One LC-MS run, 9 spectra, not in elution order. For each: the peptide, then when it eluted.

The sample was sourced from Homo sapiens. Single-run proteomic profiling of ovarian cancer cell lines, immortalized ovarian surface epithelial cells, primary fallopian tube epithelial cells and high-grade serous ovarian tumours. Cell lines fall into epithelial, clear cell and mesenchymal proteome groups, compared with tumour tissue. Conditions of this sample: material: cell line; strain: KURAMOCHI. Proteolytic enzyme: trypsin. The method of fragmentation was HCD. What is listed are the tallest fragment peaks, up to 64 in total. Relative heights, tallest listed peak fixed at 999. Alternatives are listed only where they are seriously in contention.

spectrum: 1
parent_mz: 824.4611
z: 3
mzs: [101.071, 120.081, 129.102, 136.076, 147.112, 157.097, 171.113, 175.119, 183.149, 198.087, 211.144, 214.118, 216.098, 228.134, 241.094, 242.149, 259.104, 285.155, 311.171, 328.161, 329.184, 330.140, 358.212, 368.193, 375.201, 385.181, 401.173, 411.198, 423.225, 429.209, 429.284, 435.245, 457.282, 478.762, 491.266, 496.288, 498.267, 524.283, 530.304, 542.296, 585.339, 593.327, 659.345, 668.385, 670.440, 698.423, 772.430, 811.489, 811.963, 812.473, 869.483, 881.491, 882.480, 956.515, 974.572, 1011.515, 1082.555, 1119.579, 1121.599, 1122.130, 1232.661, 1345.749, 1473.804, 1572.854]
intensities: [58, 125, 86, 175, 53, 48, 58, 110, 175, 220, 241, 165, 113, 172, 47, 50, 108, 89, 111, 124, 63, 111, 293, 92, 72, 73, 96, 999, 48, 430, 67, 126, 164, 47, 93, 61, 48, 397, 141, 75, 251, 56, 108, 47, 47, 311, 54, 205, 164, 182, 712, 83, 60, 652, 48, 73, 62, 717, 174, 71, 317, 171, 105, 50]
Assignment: [+43.0058]-GLNTIPLFVQLLYSPIENIQR
How sure: confident, 99%
Fragment ions:
* 175.12 = y1
* 530.30 = y4
* 659.35 = y5
* 772.43 = y6
* 869.48 = y7
* 435.25 = y7++
* 956.52 = y8
* 478.76 = y8++
* 1119.58 = y9
* 1232.66 = y10
* 1345.75 = y11
* 1473.80 = y12
* 214.12 = b2
* 328.16 = b3
* 429.21 = b4
* 542.30 = b5
* 411.20 = b4-H2O
* 524.28 = b5-H2O
* 881.49 = b8-H2O
* 183.15 = IP-CO internal
* 198.09 = NT-H2O internal
* 211.14 = IP internal
* 216.10 = NT internal
* 228.13 = LN internal
* 242.15 = QL internal
* 311.17 = LNT-H2O internal
* 329.18 = LNT internal
* 358.21 = PLF internal
* 375.20 = FVQ internal
* 457.28 = PLFV internal
* 585.34 = PLFVQ internal
* 698.42 = PLFVQL internal
* 101.07 = Q immonium
* 120.08 = F immonium
* 136.08 = Y immonium
RT (min): 259.7

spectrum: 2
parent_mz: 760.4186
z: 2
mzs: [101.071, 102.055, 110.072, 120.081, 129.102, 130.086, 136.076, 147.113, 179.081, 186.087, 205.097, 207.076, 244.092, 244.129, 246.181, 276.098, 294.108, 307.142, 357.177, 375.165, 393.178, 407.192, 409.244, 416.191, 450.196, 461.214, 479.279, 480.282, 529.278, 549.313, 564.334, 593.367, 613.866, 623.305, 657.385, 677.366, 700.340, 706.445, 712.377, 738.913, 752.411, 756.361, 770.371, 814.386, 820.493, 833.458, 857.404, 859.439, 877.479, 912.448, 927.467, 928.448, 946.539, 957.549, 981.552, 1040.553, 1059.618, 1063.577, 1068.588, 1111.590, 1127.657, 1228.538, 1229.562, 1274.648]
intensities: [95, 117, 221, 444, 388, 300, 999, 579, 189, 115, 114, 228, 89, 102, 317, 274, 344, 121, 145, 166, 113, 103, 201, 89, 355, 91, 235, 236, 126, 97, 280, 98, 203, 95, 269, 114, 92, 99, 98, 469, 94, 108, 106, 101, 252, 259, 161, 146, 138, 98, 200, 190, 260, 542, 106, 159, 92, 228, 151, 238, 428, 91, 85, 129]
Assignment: [+43.0058]-YSVGIHNLLAYVK
How sure: confident, 99%
Fragment ions:
* 147.11 = y1
* 246.18 = y2
* 409.24 = y3
* 480.28 = y4
* 593.37 = y5
* 706.45 = y6
* 820.49 = y7
* 957.55 = y8
* 479.28 = y8++
* 1127.66 = y10
* 564.33 = y10++
* 613.87 = y11++
* 657.39 = y12++
* 207.08 = b1
* 294.11 = b2
* 393.18 = b3
* 450.20 = b4
* 700.34 = b6
* 814.39 = b7
* 927.47 = b8
* 1040.55 = b9
* 1111.59 = b10
* 1274.65 = b11
* 129.10 = y1-H2O
* 130.09 = y1-NH3
* 276.10 = b2-H2O
* 375.17 = b3-H2O
* 179.08 = a1
* 244.13 = SVG internal
* 110.07 = H immonium
* 136.08 = Y immonium
RT (min): 232.7

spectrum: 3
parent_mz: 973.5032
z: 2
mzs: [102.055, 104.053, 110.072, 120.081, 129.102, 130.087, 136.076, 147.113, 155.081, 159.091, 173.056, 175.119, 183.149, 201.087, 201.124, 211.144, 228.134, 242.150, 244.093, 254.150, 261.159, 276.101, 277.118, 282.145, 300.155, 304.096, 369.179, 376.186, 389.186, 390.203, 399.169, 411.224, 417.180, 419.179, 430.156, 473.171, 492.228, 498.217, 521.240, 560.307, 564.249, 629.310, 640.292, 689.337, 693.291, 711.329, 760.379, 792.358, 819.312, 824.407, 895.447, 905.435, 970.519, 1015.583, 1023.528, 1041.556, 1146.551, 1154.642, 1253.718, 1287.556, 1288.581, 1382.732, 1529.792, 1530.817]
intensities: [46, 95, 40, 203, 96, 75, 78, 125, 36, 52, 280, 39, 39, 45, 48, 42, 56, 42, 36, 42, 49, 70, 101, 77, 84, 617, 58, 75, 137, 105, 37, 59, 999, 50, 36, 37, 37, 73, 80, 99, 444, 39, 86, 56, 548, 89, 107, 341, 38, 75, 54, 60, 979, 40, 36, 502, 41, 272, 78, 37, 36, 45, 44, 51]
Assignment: [+43.0058]-EMIFEVLAPLAENDAIK
How sure: confident, 99%
Fragment ions:
* 147.11 = y1
* 560.31 = y5
* 760.38 = y7
* 970.52 = y9
* 1041.56 = y10
* 1154.64 = y11
* 1253.72 = y12
* 173.06 = b1
* 304.10 = b2
* 417.18 = b3
* 564.25 = b4
* 693.29 = b5
* 792.36 = b6
* 905.44 = b7
* 129.10 = y1-H2O
* 130.09 = y1-NH3
* 399.17 = b3-H2O
* 276.10 = a2
* 389.19 = a3
* 183.15 = PL-CO internal
* 201.09 = AE internal
* 211.14 = PL internal
* 244.09 = EN internal
* 261.16 = IF internal
* 277.12 = FE internal
* 300.16 = DAI internal
* 376.19 = FEV internal
* 390.20 = IFE internal
* 411.22 = PLAE internal
* 430.16 = AEND internal
* 521.24 = MIFE internal
* 640.29 = PLAEND internal
* 102.06 = E immonium
* 104.05 = M immonium
* 120.08 = F immonium
RT (min): 255.6

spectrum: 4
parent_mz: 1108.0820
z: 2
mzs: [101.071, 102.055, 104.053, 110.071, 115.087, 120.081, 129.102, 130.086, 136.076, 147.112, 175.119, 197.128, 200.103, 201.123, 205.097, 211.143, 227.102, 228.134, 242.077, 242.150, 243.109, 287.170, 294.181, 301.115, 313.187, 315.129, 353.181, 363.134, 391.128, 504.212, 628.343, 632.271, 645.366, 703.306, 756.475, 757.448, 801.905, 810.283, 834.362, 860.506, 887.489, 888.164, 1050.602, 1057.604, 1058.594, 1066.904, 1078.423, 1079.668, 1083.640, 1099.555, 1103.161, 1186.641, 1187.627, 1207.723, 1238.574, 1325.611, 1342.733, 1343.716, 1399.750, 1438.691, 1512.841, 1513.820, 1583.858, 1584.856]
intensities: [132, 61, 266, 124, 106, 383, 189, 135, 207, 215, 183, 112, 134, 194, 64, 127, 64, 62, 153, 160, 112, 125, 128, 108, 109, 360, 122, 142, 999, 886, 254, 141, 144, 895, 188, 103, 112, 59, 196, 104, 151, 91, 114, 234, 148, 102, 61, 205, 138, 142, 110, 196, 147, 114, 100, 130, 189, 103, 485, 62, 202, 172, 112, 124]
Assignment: [+43.0058]-TDMIQALGGVEGILEHTLFK
How sure: confident, 99%
Fragment ions:
* 147.11 = y1
* 294.18 = y2
* 645.37 = y5
* 887.49 = y7
* 1057.60 = y9
* 1186.64 = y10
* 1342.73 = y12
* 1399.75 = y13
* 1512.84 = y14
* 1583.86 = y15
* 391.13 = b3
* 504.21 = b4
* 632.27 = b5
* 703.31 = b6
* 129.10 = y1-H2O
* 130.09 = y1-NH3
* 628.34 = y5-NH3
* 242.08 = b2-H2O
* 363.13 = a3
* 1099.56 = parent-NH3++
* 200.10 = QA internal
* 228.13 = LGG internal
* 242.15 = IQ internal
* 313.19 = IQA internal
* 101.07 = Q immonium
* 102.06 = E immonium
* 104.05 = M immonium
* 110.07 = H immonium
* 120.08 = F immonium
* 1584.86 = y15 M+1
RT (min): 256.1

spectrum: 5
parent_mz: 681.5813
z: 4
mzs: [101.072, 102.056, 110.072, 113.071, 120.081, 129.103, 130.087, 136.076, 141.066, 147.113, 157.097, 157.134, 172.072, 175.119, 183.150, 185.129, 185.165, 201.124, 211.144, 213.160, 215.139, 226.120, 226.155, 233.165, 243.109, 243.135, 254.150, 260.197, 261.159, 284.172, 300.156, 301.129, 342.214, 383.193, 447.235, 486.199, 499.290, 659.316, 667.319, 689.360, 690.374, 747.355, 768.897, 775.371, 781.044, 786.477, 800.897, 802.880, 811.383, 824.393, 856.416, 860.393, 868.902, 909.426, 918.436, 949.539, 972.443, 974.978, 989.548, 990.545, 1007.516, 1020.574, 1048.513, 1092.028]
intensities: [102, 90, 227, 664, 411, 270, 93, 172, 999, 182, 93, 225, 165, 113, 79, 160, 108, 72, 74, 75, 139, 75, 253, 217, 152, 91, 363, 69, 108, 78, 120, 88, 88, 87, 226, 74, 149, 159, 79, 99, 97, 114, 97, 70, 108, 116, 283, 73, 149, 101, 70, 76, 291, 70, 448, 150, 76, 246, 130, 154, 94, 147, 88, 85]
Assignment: [+43.0058]-PLEGTSFIVDQANRPHC[+57.0215]VPDYHK
How sure: confident, 99%
Fragment ions:
* 147.11 = y1
* 284.17 = y2
* 447.24 = y3
* 659.32 = y5
* 747.36 = y12++
* 811.38 = y13++
* 868.90 = y14++
* 918.44 = y15++
* 974.98 = y16++
* 1048.51 = y17++
* 1092.03 = y18++
* 781.04 = y20+++
* 141.07 = b1
* 254.15 = b2
* 383.19 = b3
* 129.10 = y1-H2O
* 130.09 = y1-NH3
* 802.88 = y13-NH3++
* 860.39 = y14-NH3++
* 909.43 = y15-H2O++
* 113.07 = a1
* 226.16 = a2
* 185.17 = IV-CO internal
* 213.16 = IV internal
* 215.14 = LE-CO internal
* 233.17 = FI-CO internal
* 243.14 = LE internal
* 261.16 = FI internal
* 300.16 = LEG internal
* 301.13 = YH internal
* 101.07 = Q immonium
* 102.06 = E immonium
* 110.07 = H immonium
* 120.08 = F immonium
* 136.08 = Y immonium
RT (min): 186.3

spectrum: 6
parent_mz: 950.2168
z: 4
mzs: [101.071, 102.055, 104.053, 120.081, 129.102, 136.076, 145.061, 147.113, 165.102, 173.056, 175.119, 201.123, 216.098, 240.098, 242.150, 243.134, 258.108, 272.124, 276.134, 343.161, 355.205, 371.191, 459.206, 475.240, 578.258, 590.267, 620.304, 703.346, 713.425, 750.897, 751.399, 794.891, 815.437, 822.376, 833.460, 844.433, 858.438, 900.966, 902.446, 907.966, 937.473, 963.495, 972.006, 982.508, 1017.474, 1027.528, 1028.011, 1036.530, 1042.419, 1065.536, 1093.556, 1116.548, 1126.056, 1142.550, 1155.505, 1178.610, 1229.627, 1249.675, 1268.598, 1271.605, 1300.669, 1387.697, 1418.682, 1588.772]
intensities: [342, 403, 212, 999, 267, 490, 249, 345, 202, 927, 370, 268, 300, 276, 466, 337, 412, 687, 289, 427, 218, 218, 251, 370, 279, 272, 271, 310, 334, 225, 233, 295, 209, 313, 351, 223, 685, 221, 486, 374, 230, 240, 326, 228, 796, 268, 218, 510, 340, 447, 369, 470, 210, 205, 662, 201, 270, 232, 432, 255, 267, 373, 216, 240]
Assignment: [+43.0058]-EVAETSMHNLLETDIEQVSQLSALVDAQLDYHR
How sure: confident, 99%
Fragment ions:
* 175.12 = y1
* 475.24 = y3
* 590.27 = y4
* 703.35 = y5
* 902.45 = y7
* 1017.47 = y8
* 1116.55 = y9
* 1229.63 = y10
* 1300.67 = y11
* 1387.70 = y12
* 750.90 = y13++
* 858.44 = y15++
* 907.97 = y16++
* 972.01 = y17++
* 1036.53 = y18++
* 173.06 = b1
* 272.12 = b2
* 343.16 = b3
* 1042.42 = b9
* 1155.51 = b10
* 578.26 = b10++
* 1268.60 = b11
* 963.50 = y17-NH3++
* 1027.53 = y18-H2O++
* 1028.01 = y18-NH3++
* 145.06 = a1
* 201.12 = LS internal
* 216.10 = SQ internal
* 240.10 = EQ-H2O internal
* 242.15 = QL internal
* 243.13 = LE internal
* 258.11 = EQ internal
* 371.19 = IEQ internal
* 459.21 = LETD internal
* 101.07 = Q immonium
* 102.06 = E immonium
* 104.05 = M immonium
* 136.08 = Y immonium
* 751.40 = y13++ M+1
RT (min): 251.4

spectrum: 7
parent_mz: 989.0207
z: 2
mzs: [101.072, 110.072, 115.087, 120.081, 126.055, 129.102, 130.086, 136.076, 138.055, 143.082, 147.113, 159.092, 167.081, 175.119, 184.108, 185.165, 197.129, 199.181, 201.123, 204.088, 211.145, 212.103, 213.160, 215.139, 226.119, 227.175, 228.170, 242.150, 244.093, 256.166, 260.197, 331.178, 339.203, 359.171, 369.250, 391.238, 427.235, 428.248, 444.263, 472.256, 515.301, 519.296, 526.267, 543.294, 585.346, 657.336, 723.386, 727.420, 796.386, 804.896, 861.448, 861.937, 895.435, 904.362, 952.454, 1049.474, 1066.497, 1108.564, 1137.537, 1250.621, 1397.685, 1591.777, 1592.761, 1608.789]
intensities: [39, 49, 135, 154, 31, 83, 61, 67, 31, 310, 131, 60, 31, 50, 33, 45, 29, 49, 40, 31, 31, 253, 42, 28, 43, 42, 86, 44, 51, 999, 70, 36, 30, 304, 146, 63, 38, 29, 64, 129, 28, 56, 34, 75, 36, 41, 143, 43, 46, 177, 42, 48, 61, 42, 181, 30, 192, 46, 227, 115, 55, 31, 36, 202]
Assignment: [+43.0058]-VILPNFLANGGDGFQMIK
How sure: confident, 99%
Fragment ions:
* 147.11 = y1
* 260.20 = y2
* 391.24 = y3
* 519.30 = y4
* 723.39 = y6
* 895.44 = y8
* 952.45 = y9
* 1066.50 = y10
* 1137.54 = y11
* 1250.62 = y12
* 1397.69 = y13
* 1608.79 = y15
* 804.90 = y15++
* 143.08 = b1
* 256.17 = b2
* 369.25 = b3
* 727.42 = b6
* 129.10 = y1-H2O
* 130.09 = y1-NH3
* 1049.47 = y10-NH3
* 796.39 = y15-NH3++
* 115.09 = a1
* 228.17 = a2
* 184.11 = PN-CO internal
* 199.18 = IL-CO internal
* 211.15 = LP internal
* 212.10 = PN internal
* 227.18 = IL internal
* 359.17 = PNF internal
* 472.26 = LPNF internal
* 543.29 = PNFLA internal
* 657.34 = PNFLAN internal
* 101.07 = Q immonium
* 120.08 = F immonium
RT (min): 250.9

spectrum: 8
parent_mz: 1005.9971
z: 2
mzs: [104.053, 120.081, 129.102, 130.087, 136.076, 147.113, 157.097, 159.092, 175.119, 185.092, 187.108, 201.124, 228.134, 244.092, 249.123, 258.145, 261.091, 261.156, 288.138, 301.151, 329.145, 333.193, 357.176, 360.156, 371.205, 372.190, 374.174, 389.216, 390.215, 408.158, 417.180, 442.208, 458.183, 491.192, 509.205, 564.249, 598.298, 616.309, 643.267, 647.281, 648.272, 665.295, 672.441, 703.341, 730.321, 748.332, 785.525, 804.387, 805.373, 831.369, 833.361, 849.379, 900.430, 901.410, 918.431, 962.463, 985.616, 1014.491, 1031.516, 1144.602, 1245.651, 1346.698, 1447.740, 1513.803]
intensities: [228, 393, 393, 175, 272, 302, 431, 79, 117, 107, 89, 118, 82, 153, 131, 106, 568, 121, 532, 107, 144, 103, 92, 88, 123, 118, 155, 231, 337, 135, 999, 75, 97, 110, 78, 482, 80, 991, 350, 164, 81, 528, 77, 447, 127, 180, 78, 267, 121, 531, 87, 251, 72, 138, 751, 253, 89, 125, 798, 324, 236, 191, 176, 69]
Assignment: [+43.0058]-IMEFTTTLLNTSPEGWK
How sure: confident, 99%
Fragment ions:
* 147.11 = y1
* 333.19 = y2
* 390.22 = y3
* 616.31 = y5
* 703.34 = y6
* 804.39 = y7
* 918.43 = y8
* 1031.52 = y9
* 1144.60 = y10
* 1245.65 = y11
* 1346.70 = y12
* 1447.74 = y13
* 157.10 = b1
* 288.14 = b2
* 417.18 = b3
* 564.25 = b4
* 665.30 = b5
* 130.09 = y1-NH3
* 598.30 = y5-H2O
* 901.41 = y8-NH3
* 1014.49 = y9-NH3
* 647.28 = b5-H2O
* 748.33 = b6-H2O
* 849.38 = b7-H2O
* 962.46 = b8-H2O
* 129.10 = a1
* 185.09 = SP internal
* 228.13 = LN internal
* 249.12 = FT internal
* 261.09 = ME internal
* 408.16 = MEF internal
* 509.21 = MEFT internal
* 104.05 = M immonium
* 120.08 = F immonium
* 159.09 = W immonium
RT (min): 253.7

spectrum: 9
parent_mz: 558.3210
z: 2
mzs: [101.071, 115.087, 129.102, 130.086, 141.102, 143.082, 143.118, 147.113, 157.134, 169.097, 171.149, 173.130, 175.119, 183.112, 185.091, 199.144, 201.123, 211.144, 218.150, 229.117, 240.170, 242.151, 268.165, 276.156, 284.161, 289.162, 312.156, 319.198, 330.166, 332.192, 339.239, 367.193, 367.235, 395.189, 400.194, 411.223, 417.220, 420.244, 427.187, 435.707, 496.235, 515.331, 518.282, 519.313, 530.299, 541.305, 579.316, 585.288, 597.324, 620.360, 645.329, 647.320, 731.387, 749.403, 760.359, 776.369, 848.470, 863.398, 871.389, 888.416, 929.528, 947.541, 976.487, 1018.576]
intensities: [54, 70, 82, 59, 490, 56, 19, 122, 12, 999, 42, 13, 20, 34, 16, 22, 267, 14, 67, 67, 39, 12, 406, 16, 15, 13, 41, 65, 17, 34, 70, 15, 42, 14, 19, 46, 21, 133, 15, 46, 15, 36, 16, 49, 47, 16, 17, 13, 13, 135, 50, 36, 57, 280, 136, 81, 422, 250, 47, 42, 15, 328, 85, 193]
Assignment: PAVVETVTTAK
How sure: confident, 99%
Fragment ions:
* 147.11 = y1
* 218.15 = y2
* 319.20 = y3
* 420.24 = y4
* 519.31 = y5
* 620.36 = y6
* 749.40 = y7
* 848.47 = y8
* 947.54 = y9
* 1018.58 = y10
* 169.10 = b2
* 268.17 = b3
* 367.24 = b4
* 597.32 = b6
* 129.10 = y1-H2O
* 130.09 = y1-NH3
* 201.12 = y2-NH3
* 731.39 = y7-H2O
* 929.53 = y9-H2O
* 579.32 = b6-H2O
* 141.10 = a2
* 240.17 = a3
* 339.24 = a4
* 171.15 = VV-CO internal
* 199.14 = VV internal
* 229.12 = VE internal
* 312.16 = VET-H2O internal
* 330.17 = VET internal
RT (min): 76.6